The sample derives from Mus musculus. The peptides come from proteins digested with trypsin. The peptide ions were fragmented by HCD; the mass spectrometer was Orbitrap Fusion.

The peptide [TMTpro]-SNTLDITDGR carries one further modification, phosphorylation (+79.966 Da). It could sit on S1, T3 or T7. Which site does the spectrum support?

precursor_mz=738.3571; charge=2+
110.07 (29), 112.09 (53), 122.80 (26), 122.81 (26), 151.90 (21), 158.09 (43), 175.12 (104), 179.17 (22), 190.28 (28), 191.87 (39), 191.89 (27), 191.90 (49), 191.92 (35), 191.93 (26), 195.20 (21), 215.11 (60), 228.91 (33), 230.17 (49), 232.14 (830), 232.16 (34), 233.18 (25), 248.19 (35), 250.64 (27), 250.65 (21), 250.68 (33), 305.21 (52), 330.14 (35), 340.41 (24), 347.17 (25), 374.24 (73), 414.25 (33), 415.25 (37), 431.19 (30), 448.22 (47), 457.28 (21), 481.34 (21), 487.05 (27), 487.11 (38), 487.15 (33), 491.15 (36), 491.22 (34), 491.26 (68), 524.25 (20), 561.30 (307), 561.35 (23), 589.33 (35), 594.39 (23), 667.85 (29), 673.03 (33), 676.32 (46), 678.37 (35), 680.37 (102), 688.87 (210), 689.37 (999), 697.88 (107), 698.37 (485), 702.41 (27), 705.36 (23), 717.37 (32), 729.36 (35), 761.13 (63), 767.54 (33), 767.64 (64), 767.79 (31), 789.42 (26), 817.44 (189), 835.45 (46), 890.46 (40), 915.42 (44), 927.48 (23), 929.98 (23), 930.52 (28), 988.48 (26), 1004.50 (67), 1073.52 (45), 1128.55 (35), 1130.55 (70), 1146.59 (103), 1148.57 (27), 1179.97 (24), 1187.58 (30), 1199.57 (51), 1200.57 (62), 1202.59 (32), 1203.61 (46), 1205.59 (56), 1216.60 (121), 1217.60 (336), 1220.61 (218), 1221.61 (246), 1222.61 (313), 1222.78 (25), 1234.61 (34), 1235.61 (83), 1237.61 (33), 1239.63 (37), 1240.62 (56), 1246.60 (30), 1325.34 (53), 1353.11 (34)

Modification at S1 explains y8 at 890.46 and y9 at 1004.50; modification at T3 does not. There is a fit between y4 at 448.22, y5 at 561.30 and y9 at 1004.50 and S1, and none between y4 at 448.22, y5 at 561.30 and y9 at 1004.50 and T7. Site assignment: S1 ([TMTpro]-S[Phospho]NTLDITDGR).

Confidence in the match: 99%
Fragment assignments: 112.09 Imm-R-NH3, 158.09 y1-NH3, 175.12 y1, 215.11 y2-NH3, 232.14 y2, 305.21 whole tag, 330.14 y3-NH3, 347.17 y3, 431.19 y4-NH3, 448.22 y4, 561.30 y5, 589.33 b3-H3PO4, 676.32 y6, 689.37 parent-H3PO4 2+, 702.41 b4-H3PO4, 729.36 parent-H2O 2+, 789.42 y7, 817.44 b5-H3PO4, 890.46 y8, 915.42 b5, 930.52 b6-H3PO4, 1004.50 y9, 1146.59 b8-H3PO4, 1203.61 b9-H3PO4